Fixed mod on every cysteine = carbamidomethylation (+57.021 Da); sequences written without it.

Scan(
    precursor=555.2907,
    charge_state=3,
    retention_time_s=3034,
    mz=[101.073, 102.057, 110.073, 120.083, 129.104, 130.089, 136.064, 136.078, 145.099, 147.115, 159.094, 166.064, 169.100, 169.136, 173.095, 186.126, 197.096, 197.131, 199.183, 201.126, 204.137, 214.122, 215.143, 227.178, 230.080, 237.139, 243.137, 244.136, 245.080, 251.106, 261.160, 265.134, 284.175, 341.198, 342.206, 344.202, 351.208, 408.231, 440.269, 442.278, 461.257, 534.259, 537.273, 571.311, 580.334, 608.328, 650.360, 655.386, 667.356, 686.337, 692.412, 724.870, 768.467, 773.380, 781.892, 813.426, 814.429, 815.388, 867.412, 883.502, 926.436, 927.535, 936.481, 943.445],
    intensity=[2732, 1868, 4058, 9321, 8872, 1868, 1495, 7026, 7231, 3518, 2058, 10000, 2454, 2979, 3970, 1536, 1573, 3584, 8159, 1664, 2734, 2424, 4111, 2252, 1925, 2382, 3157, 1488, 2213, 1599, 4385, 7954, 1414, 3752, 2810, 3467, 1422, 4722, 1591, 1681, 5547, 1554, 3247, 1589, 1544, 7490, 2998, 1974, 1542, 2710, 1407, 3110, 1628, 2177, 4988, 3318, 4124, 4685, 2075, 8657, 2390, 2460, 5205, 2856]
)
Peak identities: 147.115 = y1 +K; 284.175 = y2 +H; 341.198 = y3 +G; 440.269 = y4 +V; 571.311 = y5 +M; 686.337 = y6 +D; 815.388 = y7 +E; 943.445 = y8 +Q; 166.064 = b1 +[+27.9949]-H; 265.134 = b2 +V; 461.257 = b4 +PV; 608.328 = b5 +F; 129.104 = y1-H2O; 130.089 = y1-NH3; 237.139 = a2; 580.334 = a5; 344.202 = internal PVF; 101.073 = Q immonium; 102.057 = E immonium; 110.073 = H immonium; 120.083 = F immonium
Interpretation: [+27.9949]-HVPVFIQEDMVGHK - probable, 90%
PTMs: formylation on the N-terminus | Monoisotopic mass: 1662.8188 Da | Matched intensity: 40% | Backbone bonds with an ion: 12 of 13 | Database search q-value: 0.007 | From protein: Small ribosomal subunit protein uS19 (rpsS, A0A1D2LH67) | Species: Brochothrix thermosphacta

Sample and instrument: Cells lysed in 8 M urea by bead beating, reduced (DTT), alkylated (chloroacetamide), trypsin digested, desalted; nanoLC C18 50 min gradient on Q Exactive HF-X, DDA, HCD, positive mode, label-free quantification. Experimental condition: material: bacterial cells; medium: meat simulation medium; time: exponential growth phase. The protein sample was treated with trypsin for digestion. Instrument and fragmentation method: Q Exactive HF-X, HCD.